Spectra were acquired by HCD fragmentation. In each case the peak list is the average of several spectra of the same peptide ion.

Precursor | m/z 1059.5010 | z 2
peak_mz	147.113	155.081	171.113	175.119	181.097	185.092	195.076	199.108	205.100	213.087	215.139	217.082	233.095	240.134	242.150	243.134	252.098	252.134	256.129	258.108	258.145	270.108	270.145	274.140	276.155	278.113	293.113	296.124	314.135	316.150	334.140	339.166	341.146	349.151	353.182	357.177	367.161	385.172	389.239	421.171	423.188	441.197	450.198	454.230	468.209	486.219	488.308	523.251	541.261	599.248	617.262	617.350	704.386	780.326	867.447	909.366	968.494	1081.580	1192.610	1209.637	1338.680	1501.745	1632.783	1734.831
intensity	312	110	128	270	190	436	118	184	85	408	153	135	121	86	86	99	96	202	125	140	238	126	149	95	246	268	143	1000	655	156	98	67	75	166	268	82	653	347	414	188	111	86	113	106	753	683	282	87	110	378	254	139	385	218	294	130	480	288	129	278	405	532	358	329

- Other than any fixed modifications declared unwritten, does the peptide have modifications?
  No modifications to list.

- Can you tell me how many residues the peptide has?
  It contains 18 residues.

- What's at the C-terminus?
  It is lysine (K).

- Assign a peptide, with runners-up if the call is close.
  DPTATMYEQLTYSEVLEK
ID confidence: almost certain

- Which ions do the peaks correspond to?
    296.124 b3-H2O
  468.209 b5-H2O
  486.219 b5
  314.135 b3
  367.161 b4-H2O
  1501.745 y12
  968.494 y8
  185.092 a2
  389.239 y3
  213.087 b2
  1338.680 y11
  704.386 y6
  599.248 b6-H2O
  1632.783 y13
  385.172 b4
  147.113 y1
  867.447 y7
  1081.580 y9
  488.308 y4
  1209.637 y10
  617.262 b6
  276.155 y2
  258.145 y2-H2O
  780.326 b7
  252.134 internal-PTA-H2O
  181.097 internal-PT-H2O
  421.171 internal-YEQ
  199.108 internal-PT
  316.150 internal-SEV
  215.139 internal-LT
  270.145 internal-PTA
  293.113 internal-YE
  258.108 internal-EQ
  617.350 y5
  217.082 internal-SE
  909.366 b8
  1192.610 y10-NH3
  171.113 internal-PT-CO
  256.129 internal-TAT-H2O
  233.095 internal-TM
  195.076 b2-H2O
  243.134 internal-LE
  274.140 internal-TAT
  242.150 internal-QL
  205.100 internal-TM-CO
  357.177 a4